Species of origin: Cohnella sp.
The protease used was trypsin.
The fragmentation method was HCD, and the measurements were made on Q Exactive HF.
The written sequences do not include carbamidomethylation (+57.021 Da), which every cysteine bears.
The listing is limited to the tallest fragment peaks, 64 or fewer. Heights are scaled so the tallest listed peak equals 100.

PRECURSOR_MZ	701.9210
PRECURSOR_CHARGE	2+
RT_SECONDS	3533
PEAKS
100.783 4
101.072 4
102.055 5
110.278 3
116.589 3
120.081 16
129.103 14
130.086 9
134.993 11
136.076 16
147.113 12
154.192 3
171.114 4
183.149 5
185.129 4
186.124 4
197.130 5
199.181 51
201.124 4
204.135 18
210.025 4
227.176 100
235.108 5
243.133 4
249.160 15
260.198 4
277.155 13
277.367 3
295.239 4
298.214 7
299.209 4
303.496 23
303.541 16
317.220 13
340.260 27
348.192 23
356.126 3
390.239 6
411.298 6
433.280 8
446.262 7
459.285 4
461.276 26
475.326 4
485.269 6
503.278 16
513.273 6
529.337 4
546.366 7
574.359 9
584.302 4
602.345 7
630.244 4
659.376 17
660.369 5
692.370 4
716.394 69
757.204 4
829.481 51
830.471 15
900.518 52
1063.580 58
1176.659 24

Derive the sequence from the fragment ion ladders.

The precursor m/z of 701.9210 at charge 2+ translates to a neutral mass of 1401.827 Da.

In the y series, reading runs from the C-terminus and begins at water plus a proton (19.018):
y1 147.113: +128.095 = K
y2 204.135: +57.022 = G
y3 317.220: +113.085 = L/I
y4 446.262: +129.042 = E
y5 503.278: +57.016 = G
y6 602.345: +99.067 = V
y7 659.376: +57.031 = G
y8 716.394: +57.018 = G
y9 829.481: +113.087 = L/I
y10 900.518: +71.037 = A
y11 1063.580: +163.062 = Y
y12 1176.659: +113.079 = L/I
Between the last y ion and the whole peptide (MH+): 226.18 = tentatively L/I + L/I

b series, read from the N-terminus, beginning at a proton (1.007):
b2 227.176: +226.169 = tentatively L/I + L/I
b3 340.260: +113.084 = L/I
b5 574.359: +234.099 = a gap, perhaps A + Y, or F + S, or H + P

So far the sequence reads [gap 226.169]LYALGGVGELGK, with masses in place of the unread parts. Read L as L or I.

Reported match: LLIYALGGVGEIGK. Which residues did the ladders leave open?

226.169: LL, 226.168 by calculation
Peptide mass: 1401.823 Da (calculated).

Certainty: very strong, 99%
Fragment ions: 147.113 is y1+, 204.135 is y2+, 317.220 is y3+, 446.262 is y4+, 503.278 is y5+, 602.345 is y6+, 659.376 is y7+, 716.394 is y8+, 829.481 is y9+, 900.518 is y10+, 1063.580 is y11+, 1176.659 is y12+, 227.176 is b2+, 340.260 is b3+, 574.359 is b5+, 129.103 is y1-H2O+, 130.086 is y1-NH3+, 186.124 is y2-H2O+, 299.209 is y3-H2O+, 485.269 is y5-H2O+, 199.181 is a2+, 546.366 is a5+, 171.114 is int(LG), 185.129 is int(AL), 235.108 is int(YA), 243.133 is int(EI), 249.160 is int(IY-CO), 277.155 is int(IY), 348.192 is int(IYA), 390.239 is int(LIY), 461.276 is int(LIYA), 102.055 is imm(E), 136.076 is imm(Y)